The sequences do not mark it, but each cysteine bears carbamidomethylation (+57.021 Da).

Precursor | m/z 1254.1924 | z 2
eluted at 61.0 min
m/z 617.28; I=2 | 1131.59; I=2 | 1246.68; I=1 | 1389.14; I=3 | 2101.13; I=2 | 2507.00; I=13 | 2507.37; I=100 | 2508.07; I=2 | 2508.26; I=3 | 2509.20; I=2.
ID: YIANLGHGILPNIPLENAEAFIK [tentative, 60%]; something unlisted [tentative, 40%]
Observed mass: 2506.370 Da
Peak labels:
  1131.59 y10
  2101.13 b20
  1246.68 b12-NH3
  2507.37 parent

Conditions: Material from Chryseobacterium nematophagum was analysed. The sample: material: culture supernatant (secreted proteins); time: overnight culture; extract: TCA precipitation. Digestion enzyme: trypsin. Source instrument: timsTOF HT.